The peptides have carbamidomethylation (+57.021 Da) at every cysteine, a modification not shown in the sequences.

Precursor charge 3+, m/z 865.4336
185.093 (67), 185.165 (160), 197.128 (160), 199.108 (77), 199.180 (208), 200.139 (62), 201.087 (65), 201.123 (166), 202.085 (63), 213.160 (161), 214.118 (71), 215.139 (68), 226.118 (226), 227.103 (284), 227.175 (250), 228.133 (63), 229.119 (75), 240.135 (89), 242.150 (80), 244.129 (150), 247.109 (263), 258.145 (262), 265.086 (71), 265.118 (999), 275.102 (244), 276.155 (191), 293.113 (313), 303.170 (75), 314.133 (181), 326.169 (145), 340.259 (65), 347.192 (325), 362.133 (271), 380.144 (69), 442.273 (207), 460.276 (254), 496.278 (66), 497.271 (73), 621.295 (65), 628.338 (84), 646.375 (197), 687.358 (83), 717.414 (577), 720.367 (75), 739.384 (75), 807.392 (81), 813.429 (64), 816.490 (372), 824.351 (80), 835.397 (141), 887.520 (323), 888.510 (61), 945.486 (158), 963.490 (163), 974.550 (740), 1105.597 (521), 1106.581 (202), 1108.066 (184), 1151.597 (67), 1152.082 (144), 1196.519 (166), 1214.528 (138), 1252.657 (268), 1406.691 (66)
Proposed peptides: {"EYSPEVHSAVDKFMSAVASVLAEK": 0.99}
Mods: none; Theoretical neutral mass: 2593.2734 Da; Matched intensity: 72%; Cleavages seen: 14 of 23; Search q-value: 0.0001; Source protein: Hemoglobin alpha, subunit D (HBAD, B5FXM1); Observed mass: 2593.279 Da
What each peak is: {"SP internal": 185.093, "VL-CO internal": 185.165, "PE-CO internal": 199.108, "AE internal": 201.087, "EV-CO internal": 201.123, "VL internal": 213.160, "PE internal": 227.103, "EV internal": 229.119, "AVA internal": 242.150, "DK internal": 244.129, "y2-H2O": 258.145, "a2": 265.118, "b2-H2O": 275.102, "y2": 276.155, "b2": 293.113, "SPE internal": 314.133, "PEV internal": 326.169, "y3": 347.192, "b3-H2O": 362.133, "b3": 380.144, "y4": 460.276, "PEVHSA internal": 621.295, "y6": 646.375, "y7": 717.414, "y14-H2O++": 739.384, "y8": 816.490, "b7-H2O": 824.351, "y9": 887.520, "y18++": 945.486, "y10": 974.550, "y11": 1105.597, "y21++": 1108.066, "y22++": 1151.597, "b11-H2O": 1196.519, "b11": 1214.528, "y12": 1252.657}

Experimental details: Source species: Taeniopygia guttata. Experimental condition: run type: fraction series; extract: RIPA buffer protein extract, SDS-PAGE in-gel tryptic digest. Protease used: trypsin. Instrument = Q Exactive; fragmentation = HCD.